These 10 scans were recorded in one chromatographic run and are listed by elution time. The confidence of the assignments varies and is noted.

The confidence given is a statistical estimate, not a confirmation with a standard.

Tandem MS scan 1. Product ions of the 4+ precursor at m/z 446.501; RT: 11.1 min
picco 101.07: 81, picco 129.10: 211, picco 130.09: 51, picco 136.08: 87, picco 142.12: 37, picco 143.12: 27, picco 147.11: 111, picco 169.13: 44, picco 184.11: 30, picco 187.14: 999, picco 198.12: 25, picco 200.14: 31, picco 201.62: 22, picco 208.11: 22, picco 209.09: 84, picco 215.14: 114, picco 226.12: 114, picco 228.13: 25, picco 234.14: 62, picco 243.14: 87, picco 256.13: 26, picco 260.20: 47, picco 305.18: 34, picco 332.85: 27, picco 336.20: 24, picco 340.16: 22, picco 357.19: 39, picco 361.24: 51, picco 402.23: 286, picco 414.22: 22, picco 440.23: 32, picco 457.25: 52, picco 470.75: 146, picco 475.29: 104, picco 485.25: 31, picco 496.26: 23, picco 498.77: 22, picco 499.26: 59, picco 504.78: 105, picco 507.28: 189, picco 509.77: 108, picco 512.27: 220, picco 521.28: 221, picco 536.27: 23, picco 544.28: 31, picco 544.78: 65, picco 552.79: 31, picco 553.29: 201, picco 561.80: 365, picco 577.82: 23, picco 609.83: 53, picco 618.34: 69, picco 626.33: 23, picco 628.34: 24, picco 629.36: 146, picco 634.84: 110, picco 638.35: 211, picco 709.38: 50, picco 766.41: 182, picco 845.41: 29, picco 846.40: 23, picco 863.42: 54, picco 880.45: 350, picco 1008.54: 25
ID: RTVDGWLSAGKPIPSAK
Match confidence: 60%
Alternative assignments: none of these (40%)
Peaks accounted for: 147.11 y1, 305.18 y3, 402.23 y4, 201.62 y4++, 634.84 b12++, 129.10 y1-H2O, 130.09 y1-NH3, 200.14 y2-H2O, 626.33 b12-NH3++
Likely also present: TINKNGAYNTLK/3 at m/z 446.25, with 215.14 b2, 260.20 y2, 361.24 y3, 475.29 y4, 628.34 b6, 638.35 y5, 709.38 y6, 766.41 y7, 880.45 y8, 1008.54 y9

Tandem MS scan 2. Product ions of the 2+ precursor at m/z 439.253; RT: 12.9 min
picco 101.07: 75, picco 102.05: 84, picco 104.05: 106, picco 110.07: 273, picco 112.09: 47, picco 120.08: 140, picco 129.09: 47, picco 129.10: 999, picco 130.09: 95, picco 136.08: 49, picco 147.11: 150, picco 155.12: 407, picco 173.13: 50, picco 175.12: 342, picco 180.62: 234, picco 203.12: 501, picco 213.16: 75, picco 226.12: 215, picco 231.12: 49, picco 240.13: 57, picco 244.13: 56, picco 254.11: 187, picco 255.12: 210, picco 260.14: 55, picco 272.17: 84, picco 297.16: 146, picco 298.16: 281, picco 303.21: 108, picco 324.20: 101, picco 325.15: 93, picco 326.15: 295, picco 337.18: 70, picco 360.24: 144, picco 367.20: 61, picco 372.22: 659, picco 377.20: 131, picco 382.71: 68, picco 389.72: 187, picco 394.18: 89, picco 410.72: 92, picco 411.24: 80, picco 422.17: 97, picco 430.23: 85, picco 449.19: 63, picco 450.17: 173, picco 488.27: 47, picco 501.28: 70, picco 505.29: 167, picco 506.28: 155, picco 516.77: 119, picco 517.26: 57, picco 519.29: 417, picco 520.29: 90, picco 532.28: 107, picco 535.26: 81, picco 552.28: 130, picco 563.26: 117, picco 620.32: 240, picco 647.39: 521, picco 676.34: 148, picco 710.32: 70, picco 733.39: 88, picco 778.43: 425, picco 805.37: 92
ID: VMKFPQK
Match confidence: 99%
Chemical formula: C41H68N10O9S
Calculated mass: 876.4891 Da
Peaks accounted for: 147.11 y1, 372.22 y3, 519.29 y4, 647.39 y5, 324.20 y5++, 778.43 y6, 389.72 y6++, 231.12 b2, 506.28 b4, 129.10 y1-H2O, 130.09 y1-NH3, 488.27 b4-H2O, 203.12 a2, 101.07 Imm-Q, 104.05 Imm-M, 120.08 Imm-F

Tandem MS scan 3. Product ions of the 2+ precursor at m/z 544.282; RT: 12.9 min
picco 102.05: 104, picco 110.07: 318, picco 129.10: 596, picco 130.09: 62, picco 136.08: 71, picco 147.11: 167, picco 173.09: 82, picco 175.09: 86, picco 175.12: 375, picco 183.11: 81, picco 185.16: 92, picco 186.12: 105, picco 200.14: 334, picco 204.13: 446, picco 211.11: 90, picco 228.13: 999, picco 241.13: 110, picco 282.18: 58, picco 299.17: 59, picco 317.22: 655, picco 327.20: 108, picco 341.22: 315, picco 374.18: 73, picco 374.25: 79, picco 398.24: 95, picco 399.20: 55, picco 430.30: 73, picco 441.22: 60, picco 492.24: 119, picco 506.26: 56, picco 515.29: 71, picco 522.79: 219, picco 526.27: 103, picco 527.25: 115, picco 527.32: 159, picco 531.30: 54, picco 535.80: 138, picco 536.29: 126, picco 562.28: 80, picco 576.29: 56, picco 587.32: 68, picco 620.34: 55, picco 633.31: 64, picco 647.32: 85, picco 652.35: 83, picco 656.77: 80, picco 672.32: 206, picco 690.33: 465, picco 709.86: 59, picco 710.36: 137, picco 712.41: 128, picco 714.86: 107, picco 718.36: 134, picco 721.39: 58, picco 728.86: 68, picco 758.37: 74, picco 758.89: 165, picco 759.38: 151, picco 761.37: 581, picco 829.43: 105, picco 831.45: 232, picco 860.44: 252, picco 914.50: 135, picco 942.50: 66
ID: LNVAGAYHSR
Match confidence: 90%
Chemical formula: C47H74N16O14
Calculated mass: 1086.5570 Da
Peaks accounted for: 175.12 y1, 562.28 y4, 633.31 y5, 690.33 y6, 761.37 y7, 860.44 y8, 228.13 b2, 327.20 b3, 398.24 b4, 211.11 b2-NH3, 200.14 a2, 299.17 int(VAGA), 110.07 Imm-H, 136.08 Imm-Y

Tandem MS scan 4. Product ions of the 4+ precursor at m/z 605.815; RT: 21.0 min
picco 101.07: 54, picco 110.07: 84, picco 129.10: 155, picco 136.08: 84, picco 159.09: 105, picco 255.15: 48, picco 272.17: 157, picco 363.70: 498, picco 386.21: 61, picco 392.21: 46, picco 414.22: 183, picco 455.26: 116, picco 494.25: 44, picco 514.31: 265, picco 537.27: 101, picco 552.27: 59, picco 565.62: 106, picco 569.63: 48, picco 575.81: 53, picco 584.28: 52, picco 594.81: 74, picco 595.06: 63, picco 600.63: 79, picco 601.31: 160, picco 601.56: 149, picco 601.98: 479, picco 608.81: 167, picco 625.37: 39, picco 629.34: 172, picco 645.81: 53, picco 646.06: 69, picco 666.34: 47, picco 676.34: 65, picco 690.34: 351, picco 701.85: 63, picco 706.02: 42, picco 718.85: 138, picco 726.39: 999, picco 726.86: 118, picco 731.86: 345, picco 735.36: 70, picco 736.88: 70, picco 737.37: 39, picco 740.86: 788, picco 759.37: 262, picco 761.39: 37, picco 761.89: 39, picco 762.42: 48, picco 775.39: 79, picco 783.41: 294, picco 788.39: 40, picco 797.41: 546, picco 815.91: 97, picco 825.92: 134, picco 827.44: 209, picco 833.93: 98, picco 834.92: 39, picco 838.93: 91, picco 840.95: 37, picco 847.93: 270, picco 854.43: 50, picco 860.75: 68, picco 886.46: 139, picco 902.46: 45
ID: SRNPEAYRELYTITPDKNPR
Match confidence: 99%
Chemical formula: C105H166N32O34
Calculated mass: 2419.2244 Da
Peaks accounted for: 272.17 y2, 386.21 y3, 514.31 y4, 629.34 y5, 726.39 y6, 363.70 y6++, 827.44 y7, 414.22 y7++, 584.28 b5, 552.27 b9++, 608.81 b10++, 690.34 b11++, 740.86 b12++, 494.25 b12+++, 797.41 b13++, 847.93 b14++, 565.62 b14+++, 731.86 b12-H2O++, 788.39 b13-H2O++, 838.93 b14-H2O++, 601.31 precursor-H2O++++, 601.56 precursor-NH3++++, 136.08 Imm-Y

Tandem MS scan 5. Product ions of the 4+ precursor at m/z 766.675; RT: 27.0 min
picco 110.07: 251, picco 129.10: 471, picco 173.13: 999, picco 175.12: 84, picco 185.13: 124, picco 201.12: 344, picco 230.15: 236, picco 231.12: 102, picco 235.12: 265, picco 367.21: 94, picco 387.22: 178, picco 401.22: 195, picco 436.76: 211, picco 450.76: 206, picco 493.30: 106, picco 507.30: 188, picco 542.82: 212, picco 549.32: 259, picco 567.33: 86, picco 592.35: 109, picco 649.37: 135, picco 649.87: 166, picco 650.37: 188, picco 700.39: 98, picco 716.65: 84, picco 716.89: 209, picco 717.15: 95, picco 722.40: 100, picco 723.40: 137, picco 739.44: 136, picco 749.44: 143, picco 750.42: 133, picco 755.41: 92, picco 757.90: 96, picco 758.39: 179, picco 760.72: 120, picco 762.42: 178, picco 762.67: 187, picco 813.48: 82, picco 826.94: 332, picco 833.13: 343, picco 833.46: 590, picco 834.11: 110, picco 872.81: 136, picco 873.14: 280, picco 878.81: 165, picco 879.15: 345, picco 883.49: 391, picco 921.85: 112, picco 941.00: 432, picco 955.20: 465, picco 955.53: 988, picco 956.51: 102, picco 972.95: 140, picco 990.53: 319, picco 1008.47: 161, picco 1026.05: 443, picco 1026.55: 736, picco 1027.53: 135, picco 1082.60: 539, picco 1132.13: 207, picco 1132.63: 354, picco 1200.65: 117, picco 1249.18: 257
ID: TVTKHPHVLAVDLGKEREFSGITYLPR
Match confidence: 99%
Chemical formula: C139H223N39O39
Calculated mass: 3062.6665 Da
Peaks accounted for: 175.12 y1, 649.37 y5, 826.94 y14++, 883.49 y15++, 941.00 y16++, 990.53 y17++, 1026.05 y18++, 1082.60 y19++, 1132.13 y20++, 1200.65 y21++, 1249.18 y22++, 833.13 y22+++, 878.81 y23+++, 955.20 y25+++, 716.65 y25++++, 201.12 b2, 567.33 b5, 401.22 b7++, 450.76 b8++, 507.30 b9++, 542.82 b10++, 592.35 b11++, 649.87 b12++, 549.32 b5-H2O, 173.13 a2, 762.42 precursor-NH3++++, 185.13 int(LA), 230.15 int(TK), 235.12 int(HP), 367.21 int(TKH), 110.07 Imm-H, 650.37 b12++ iso1, 716.89 y25++++ iso1, 717.15 y25++++ iso2, 762.67 precursor-NH3++++ iso1, 879.15 y23+++ iso1, 955.53 y25+++ iso1, 1026.55 y18++ iso1, 1132.63 y20++ iso1

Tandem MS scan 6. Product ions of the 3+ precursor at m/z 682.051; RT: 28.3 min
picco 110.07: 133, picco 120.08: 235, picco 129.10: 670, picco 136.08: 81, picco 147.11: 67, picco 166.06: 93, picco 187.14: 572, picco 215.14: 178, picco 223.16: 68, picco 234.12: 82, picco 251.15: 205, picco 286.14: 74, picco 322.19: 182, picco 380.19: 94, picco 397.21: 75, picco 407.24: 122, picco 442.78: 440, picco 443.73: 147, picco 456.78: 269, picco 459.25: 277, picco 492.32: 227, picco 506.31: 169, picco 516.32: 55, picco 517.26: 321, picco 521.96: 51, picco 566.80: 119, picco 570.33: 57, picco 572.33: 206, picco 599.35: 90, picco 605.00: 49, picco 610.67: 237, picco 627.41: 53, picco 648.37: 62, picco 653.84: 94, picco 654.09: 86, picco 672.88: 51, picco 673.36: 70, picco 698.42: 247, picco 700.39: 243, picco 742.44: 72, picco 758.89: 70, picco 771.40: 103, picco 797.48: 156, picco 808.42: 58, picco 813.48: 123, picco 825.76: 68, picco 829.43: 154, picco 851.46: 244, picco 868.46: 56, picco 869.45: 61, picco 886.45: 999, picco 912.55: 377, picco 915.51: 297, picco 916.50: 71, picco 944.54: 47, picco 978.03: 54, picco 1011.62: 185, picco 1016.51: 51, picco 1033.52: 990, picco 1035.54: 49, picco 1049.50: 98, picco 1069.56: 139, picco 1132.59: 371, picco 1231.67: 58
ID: TLKGKVDAVVFGEQLHRF
Match confidence: 99%
Chemical formula: C94H150N26O25
Calculated mass: 2043.1265 Da
Peaks accounted for: 322.19 y2, 459.25 y3, 572.33 y4, 700.39 y5, 829.43 y6, 886.45 y7, 443.73 y7++, 1033.52 y8, 517.26 y8++, 1132.59 y9, 566.80 y9++, 758.89 y13++, 851.46 y15++, 915.51 y16++, 610.67 y16+++, 648.37 y17+++, 215.14 b2, 627.41 b6, 742.44 b7, 813.48 b8, 407.24 b8++, 912.55 b9, 456.78 b9++, 1011.62 b10, 506.31 b10++, 672.88 b13++, 187.14 a2, 223.16 int(LH-CO), 251.15 int(LH), 286.14 int(VDA), 110.07 Imm-H, 120.08 Imm-F

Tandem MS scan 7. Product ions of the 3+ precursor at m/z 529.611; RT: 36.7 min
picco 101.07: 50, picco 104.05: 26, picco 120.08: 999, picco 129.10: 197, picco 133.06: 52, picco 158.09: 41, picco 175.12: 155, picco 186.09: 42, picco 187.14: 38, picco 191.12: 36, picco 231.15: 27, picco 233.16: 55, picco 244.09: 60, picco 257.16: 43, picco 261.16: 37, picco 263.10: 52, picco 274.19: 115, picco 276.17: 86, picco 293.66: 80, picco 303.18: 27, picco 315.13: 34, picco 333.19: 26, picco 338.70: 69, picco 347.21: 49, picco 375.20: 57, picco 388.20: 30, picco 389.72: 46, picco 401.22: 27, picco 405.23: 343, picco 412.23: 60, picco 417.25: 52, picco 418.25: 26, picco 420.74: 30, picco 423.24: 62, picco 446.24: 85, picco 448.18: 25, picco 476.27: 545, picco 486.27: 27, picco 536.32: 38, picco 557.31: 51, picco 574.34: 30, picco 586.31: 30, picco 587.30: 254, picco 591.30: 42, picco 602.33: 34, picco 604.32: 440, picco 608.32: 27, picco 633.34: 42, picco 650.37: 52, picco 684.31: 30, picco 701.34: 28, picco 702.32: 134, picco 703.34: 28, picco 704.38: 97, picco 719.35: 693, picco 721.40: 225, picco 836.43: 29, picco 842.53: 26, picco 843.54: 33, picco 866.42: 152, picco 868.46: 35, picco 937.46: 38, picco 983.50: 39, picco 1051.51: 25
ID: FKFLNAFDQAMVR
Match confidence: 98%
Chemical formula: C74H111N19O18S
Calculated mass: 1585.8075 Da
Peaks accounted for: 175.12 y1, 274.19 y2, 405.23 y3, 476.27 y4, 604.32 y5, 719.35 y6, 866.42 y7, 937.46 y8, 1051.51 y9, 276.17 b2, 423.24 b3, 536.32 b4, 650.37 b5, 721.40 b6, 983.50 b8, 158.09 y1-NH3, 257.16 y2-NH3, 388.20 y3-NH3, 587.30 y5-NH3, 701.34 y6-H2O, 702.32 y6-NH3, 633.34 b5-NH3, 704.38 b6-NH3, 186.09 int(NA), 233.16 int(FL-CO), 244.09 int(DQ), 261.16 int(FL), 263.10 int(FD), 315.13 int(DQA), 375.20 int(FLN), 446.24 int(FLNA), 448.18 int(NAFD), 101.07 Imm-Q, 104.05 Imm-M, 120.08 Imm-F

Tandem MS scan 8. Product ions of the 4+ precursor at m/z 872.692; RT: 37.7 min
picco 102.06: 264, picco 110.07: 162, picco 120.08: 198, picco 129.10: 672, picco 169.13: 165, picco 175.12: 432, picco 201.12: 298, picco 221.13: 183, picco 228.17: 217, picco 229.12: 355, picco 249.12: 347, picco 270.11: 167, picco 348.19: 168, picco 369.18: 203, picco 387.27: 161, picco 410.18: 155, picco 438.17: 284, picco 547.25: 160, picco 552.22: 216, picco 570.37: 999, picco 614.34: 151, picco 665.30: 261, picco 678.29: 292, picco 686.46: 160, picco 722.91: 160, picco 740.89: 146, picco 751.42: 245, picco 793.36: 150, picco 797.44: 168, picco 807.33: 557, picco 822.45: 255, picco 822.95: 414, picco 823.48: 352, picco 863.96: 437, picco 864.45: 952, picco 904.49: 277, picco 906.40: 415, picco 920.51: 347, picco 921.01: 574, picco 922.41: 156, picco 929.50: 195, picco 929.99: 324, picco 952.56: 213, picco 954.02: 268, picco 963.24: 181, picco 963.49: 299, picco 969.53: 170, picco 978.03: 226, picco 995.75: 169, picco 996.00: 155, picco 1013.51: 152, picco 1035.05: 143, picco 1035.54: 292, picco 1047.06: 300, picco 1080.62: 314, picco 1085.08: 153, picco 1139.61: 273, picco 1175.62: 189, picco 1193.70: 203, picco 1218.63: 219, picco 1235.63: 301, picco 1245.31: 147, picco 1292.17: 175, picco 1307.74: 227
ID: VKKVGPGMPVEITGFSETPNVGDELVEMENER
Match confidence: 90%
Chemical formula: C150H243N39O52S2
Calculated mass: 3486.7011 Da
Peaks accounted for: 175.12 y1, 547.25 y4, 678.29 y5, 807.33 y6, 906.40 y7, 228.17 b2, 929.50 b18++, 1035.05 b20++, 922.41 y16-NH3++, 102.06 Imm-E, 120.08 Imm-F, 929.99 b18++ iso1, 1035.54 b20++ iso1

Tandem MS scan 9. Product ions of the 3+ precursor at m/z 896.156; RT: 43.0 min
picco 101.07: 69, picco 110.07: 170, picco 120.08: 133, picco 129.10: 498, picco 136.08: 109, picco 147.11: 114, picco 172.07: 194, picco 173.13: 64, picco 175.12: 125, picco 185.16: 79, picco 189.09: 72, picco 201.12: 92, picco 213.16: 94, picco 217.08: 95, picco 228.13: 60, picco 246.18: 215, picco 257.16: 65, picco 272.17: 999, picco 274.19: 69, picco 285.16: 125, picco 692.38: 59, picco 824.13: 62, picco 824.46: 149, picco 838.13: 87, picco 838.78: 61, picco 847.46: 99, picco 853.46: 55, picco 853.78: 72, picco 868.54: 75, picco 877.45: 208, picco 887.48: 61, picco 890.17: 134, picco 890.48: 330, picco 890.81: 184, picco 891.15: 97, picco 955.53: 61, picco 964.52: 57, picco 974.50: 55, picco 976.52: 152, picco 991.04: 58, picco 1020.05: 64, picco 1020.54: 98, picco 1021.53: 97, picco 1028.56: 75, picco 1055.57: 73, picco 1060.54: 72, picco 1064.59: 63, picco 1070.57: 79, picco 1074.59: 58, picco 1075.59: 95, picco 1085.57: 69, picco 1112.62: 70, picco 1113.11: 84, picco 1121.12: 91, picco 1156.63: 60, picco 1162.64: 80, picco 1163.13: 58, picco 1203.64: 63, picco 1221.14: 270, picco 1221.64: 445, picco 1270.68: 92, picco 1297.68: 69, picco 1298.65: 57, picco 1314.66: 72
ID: SETELAPEERLLRAIFGEKAAEVK
Match confidence: 90%
Chemical formula: C118H196N32O39
Calculated mass: 2685.4337 Da
Peaks accounted for: 147.11 y1, 246.18 y2, 1162.64 y11, 1028.56 y18++, 824.13 y22+++, 217.08 b2, 1021.53 b18++, 1085.57 b19++, 1121.12 b20++, 1156.63 b21++, 1221.14 b22++, 1270.68 b23++, 129.10 y1-H2O, 1074.59 y10-NH3, 1020.05 y18-NH3++, 1055.57 y19-NH3++, 189.09 a2, 890.48 precursor-NH3+++, 120.08 Imm-F, 824.46 y22+++ iso1, 1221.64 b22++ iso1

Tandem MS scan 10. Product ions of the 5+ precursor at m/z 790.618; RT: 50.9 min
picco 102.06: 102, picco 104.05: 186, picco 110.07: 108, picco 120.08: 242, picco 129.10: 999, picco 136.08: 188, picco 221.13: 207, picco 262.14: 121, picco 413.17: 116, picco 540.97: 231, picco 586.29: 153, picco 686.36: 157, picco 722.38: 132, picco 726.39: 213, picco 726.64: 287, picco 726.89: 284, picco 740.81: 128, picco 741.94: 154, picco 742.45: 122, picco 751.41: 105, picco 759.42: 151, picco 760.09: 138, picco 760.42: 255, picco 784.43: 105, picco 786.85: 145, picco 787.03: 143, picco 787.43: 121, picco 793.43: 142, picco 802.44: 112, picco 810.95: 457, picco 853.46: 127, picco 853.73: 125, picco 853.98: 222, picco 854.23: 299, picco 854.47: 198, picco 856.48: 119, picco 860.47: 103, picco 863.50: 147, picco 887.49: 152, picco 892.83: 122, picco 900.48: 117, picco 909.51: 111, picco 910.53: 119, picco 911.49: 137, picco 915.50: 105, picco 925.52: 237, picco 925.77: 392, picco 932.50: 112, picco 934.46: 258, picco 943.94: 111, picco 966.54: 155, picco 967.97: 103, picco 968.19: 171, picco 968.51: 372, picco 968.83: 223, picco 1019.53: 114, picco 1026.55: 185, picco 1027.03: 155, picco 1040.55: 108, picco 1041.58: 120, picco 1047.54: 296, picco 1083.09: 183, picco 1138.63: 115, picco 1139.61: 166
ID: FLERVDACLPEADLVLLSDYGKGLFEGRTAPDVIAR
Match confidence: 60%
Alternative assignments: none of these (40%)
Peaks accounted for: 751.41 y14++, 925.52 y17++, 1026.55 y19++, 1083.09 y20++, 722.38 y20+++, 1139.61 y21++, 760.09 y21+++, 892.83 y25+++, 968.19 y27+++, 760.42 b6, 934.46 b8, 1047.54 b9, 787.03 precursor-H2O^5, 102.06 Imm-E, 120.08 Imm-F, 136.08 Imm-Y

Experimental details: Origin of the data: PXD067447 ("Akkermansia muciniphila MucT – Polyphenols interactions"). Organism of origin: Akkermansia muciniphila ATCC BAA-835. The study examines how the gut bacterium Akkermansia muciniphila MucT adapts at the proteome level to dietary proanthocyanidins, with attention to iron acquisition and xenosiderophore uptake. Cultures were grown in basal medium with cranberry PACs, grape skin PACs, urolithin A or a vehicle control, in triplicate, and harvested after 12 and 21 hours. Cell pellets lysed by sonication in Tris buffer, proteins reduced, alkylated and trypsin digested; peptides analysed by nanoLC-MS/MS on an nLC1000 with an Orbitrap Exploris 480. Recorded for this sample: strain: MucT (ATCC BAA-835); material: cells; medium: basal medium; treatment: vehicle control; time: 21 h. Cleaved with trypsin. Fragmentation by HCD; spectra measured on Orbitrap Exploris 480.